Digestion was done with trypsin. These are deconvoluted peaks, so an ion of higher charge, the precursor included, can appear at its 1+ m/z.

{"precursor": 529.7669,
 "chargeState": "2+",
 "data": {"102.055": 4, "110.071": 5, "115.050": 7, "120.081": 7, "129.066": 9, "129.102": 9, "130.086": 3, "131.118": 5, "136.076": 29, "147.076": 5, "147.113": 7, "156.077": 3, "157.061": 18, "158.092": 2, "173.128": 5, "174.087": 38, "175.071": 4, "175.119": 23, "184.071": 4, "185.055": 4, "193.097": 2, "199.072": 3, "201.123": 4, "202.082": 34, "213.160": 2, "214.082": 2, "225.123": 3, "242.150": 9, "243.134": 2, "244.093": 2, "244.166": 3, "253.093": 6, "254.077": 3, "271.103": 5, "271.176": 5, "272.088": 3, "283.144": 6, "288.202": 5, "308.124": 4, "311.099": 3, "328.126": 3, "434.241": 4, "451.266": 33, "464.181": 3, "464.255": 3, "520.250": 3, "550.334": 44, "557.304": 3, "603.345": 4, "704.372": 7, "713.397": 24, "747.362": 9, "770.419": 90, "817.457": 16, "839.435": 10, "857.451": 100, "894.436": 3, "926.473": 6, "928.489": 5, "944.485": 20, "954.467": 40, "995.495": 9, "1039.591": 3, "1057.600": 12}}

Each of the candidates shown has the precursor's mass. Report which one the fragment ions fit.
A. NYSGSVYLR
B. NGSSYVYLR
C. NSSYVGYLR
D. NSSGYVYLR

Answer: D
Compare the matched b and y ions: 5 for A, 6 for B, 7 for C and 9 for D.

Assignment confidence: 99%
Interpreted peaks: [(175.119, "y1+"), (288.202, "y2+"), (451.266, "y3+"), (550.334, "y4+"), (713.397, "y5+"), (770.419, "y6+"), (857.451, "y7+"), (944.485, "y8+"), (202.082, "b2+"), (158.092, "y1-NH3+"), (271.176, "y2-NH3+"), (434.241, "y3-NH3+"), (839.435, "y7-H2O+"), (926.473, "y8-H2O+"), (184.071, "b2-H2O+"), (185.055, "b2-NH3+"), (271.103, "b3-H2O+"), (272.088, "b3-NH3+"), (328.126, "b4-H2O+"), (174.087, "a2+"), (147.076, "int(SS-CO)"), (157.061, "int(SS-H2O)"), (175.071, "int(SS)"), (308.124, "int(SGY)"), (136.076, "immonium Y")]